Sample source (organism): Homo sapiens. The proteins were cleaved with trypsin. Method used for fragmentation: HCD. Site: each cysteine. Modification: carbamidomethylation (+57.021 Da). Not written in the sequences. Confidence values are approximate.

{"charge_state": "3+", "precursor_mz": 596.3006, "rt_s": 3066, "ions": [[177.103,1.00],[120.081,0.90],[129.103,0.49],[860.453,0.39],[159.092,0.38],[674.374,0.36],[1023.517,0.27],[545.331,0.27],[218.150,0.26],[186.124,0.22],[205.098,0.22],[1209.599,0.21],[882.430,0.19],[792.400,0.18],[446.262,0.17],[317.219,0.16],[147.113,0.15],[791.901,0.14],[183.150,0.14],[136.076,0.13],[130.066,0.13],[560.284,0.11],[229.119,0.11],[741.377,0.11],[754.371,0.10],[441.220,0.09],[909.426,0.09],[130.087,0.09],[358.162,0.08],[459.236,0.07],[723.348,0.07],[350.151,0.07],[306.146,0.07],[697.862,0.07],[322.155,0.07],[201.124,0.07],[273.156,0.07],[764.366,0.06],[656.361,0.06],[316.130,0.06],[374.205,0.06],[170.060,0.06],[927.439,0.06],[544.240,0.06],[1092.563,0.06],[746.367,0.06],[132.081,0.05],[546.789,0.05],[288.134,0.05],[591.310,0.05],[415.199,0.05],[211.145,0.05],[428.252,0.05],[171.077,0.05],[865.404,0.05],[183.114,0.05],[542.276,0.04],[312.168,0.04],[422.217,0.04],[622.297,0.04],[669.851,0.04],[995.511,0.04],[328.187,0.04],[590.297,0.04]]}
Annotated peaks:
147.113	y1 +K
218.150	y2 +A
317.219	y3 +V
446.262	y4 +E
545.331	y5 +V
674.374	y6 +E
860.453	y7 +W
1023.517	y8 +Y
1209.599	y9 +W
697.862	y11(2+) +GK
741.377	y12(2+) +S
791.901	y13(2+) +T
205.098	b2 +GF
306.146	b3 +T
927.439	b8
129.103	y1-H2O
130.087	y1-NH3
201.124	y2-NH3
428.252	y4-H2O
656.361	y6-H2O
422.217	y7-NH3(2+)
288.134	b3-H2O
560.284	b6-H2O
746.367	b7-H2O
909.426	b8-H2O
177.103	a2
590.297	precursor-H2O(3+)
186.124	int GK
229.119	int EV
273.156	int SGK
316.130	int WE
322.155	int WY-CO
328.187	int VEV
350.151	int WY
358.162	int EVE
374.205	int TSGK
415.199	int WEV
459.236	int SGKW
544.240	int WEVE
120.081	immonium F
136.076	immonium Y
159.092	immonium W
792.400	y13(2+) M+1
Interpretation: GFTSGKWYWEVEVAK [0.99]
Chemical formula: C86H119N19O23
Precursor mass error: +4.1 ppm
Intensity explained: 84%
Backbone bonds with an ion: 12 of 14
Protein's organism: Homo sapiens
Precursor neutral mass: 1785.880 Da
Order taken from the database: G1-F2, G5-K6